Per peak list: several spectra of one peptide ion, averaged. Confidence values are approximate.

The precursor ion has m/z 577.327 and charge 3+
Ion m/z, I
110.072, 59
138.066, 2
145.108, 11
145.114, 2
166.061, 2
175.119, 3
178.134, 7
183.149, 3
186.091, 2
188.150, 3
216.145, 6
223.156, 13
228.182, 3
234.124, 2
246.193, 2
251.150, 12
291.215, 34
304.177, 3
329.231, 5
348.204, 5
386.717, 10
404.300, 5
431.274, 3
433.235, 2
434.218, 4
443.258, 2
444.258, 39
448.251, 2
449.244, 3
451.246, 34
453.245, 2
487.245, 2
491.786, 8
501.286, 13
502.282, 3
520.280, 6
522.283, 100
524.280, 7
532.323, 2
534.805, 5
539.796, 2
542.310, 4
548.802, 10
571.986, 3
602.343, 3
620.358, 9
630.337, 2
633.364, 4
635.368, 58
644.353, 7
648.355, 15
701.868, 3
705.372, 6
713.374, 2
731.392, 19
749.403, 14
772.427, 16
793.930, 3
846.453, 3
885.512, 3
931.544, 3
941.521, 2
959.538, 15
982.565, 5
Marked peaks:
522.283 y3
110.072 H immonium
635.368 y4
451.246 y2
291.215 y1
731.392 b6-NH3
772.427 y5
749.403 y12-NH3 2+
223.156 int(LH-CO)
251.150 int(LH)
145.108 whole tag
386.717 y5 2+
491.786 y7 2+
644.353 y10 2+
216.145 b1
982.565 y7
329.231 b2
348.204 int(PLH)
434.218 y2-NH3
542.310 y8 2+
188.150 a1
885.512 y6
630.337 b5-NH3
539.796 b9-NH3 2+
941.521 b8-NH3
433.235 y2-H2O
532.323 int(PLHIA)
Sequences that fit:
#1 [iTRAQ4plex]-ALNGFTPLHIAC[Carbamidomethyl]K[iTRAQ4plex], 0.99
Formula: C73[13C]6H128N20[15N]2O19S | Intensity explained: 69% | Residues whose order the peaks leave open: G4-F5

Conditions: Organism of origin: Plasmodium falciparum. Fragmentation | HCD.